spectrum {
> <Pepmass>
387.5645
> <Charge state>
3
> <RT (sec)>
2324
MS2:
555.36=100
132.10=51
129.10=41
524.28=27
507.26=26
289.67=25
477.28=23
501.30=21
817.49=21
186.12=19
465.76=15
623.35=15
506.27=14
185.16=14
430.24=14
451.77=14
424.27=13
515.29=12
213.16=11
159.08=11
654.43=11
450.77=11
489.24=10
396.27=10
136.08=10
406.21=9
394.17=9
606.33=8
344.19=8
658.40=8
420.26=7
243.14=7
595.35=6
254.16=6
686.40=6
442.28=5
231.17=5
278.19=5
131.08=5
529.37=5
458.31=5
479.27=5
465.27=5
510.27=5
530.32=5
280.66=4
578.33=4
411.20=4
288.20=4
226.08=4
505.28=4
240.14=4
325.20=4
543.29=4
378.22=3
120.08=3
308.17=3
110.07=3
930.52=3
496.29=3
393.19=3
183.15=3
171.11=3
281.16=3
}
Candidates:
1) TGGKYVPRAVL [0.99]
PTMs: none | Chemical formula: C53H89N15O14 | Calculated monoisotopic mass: 1159.6713 Da | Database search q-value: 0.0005 | Protein match: Tubulin beta-4B chain (TUBB4B, P68371) | Observed mass: 1159.672 Da | Residues the ladder does not order: G3-K4
Peak labels: 131.08 is a2, 132.10 is y1, 136.08 is imm Y, 159.08 is b2, 171.11 is AV internal, 186.12 is GK internal, 213.16 is y2-H2O, 231.17 is y2, 243.14 is GGK internal, 254.16 is PR internal, 278.19 is y5++, 325.20 is PRA internal, 344.19 is b4, 406.21 is GGKY internal, 424.27 is VPRA internal, 430.24 is b8++, 458.31 is y4, 465.76 is b9++, 489.24 is b5-H2O, 507.26 is b5, 515.29 is b10++, 530.32 is y10++, 555.36 is y5, 578.33 is a6, 606.33 is b6, 654.43 is y6, 817.49 is y7, 930.52 is b9

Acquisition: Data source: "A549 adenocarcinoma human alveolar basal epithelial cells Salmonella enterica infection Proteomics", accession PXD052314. Species listed for the study: Escherichia coli and Homo sapiens. These are peptides measured without any protease digest. The mass spectrometer used was Orbitrap Exploris 480, with HCD as the fragmentation method.